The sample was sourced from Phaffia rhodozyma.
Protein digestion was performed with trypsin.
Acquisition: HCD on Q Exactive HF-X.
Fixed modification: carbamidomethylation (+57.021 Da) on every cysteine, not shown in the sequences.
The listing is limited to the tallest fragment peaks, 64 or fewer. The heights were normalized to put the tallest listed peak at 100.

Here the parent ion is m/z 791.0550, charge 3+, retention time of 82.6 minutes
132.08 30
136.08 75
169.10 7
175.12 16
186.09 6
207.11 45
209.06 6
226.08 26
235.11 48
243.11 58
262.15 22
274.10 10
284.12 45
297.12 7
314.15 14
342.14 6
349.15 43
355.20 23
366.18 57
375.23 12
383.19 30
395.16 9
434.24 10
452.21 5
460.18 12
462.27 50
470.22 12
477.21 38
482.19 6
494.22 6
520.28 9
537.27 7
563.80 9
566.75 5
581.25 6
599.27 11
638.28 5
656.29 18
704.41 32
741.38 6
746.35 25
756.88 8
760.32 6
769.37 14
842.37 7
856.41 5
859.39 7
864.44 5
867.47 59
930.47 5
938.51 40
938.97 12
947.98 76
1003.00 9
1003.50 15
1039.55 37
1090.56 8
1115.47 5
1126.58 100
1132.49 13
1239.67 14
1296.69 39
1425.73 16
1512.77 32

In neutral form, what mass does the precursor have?
In daltons, 2370.143, from (m/z − 1.00728) × 3.

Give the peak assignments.
175.12: y1, 262.15: y2, 375.23: y3, 462.27: y4, 704.41: y5, 867.47: y6, 434.24: y6++, 938.51: y7, 1039.55: y8, 520.28: y8++, 1126.58: y9, 563.80: y9++, 1239.67: y10, 1296.69: y11, 1425.73: y12, 1512.77: y13, 756.88: y13++, 947.98: y17++, 235.11: b2, 349.15: b3, 477.21: b4, 760.32: b7, 859.39: b8, 1132.49: b11, 938.97: y17-H2O++, 1003.00: y18-H2O++, 1003.50: y18-NH3++, 460.18: b4-NH3, 842.37: b8-NH3, 1115.47: b11-NH3, 207.11: a2, 169.10: int(PA), 186.09: int(AN), 243.11: int(NQ), 274.10: int(SEG), 284.12: int(PAD), 314.15: int(ANQ), 383.19: int(PADV), 470.22: int(PADVS), 599.27: int(PADVSE), 136.08: immonium Y

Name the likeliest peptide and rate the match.
YANQPADVSEGISTAYK[GG]SLSR
Chance of being right: 99%
Alternatives: none in contention

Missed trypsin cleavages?
Count: 0.

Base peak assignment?
m/z 1126.58 represents y9, namely the last 9 residues (STAYKSLSR), charge 1+.

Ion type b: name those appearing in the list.
b2, b3, b4, b7, b8 and b11.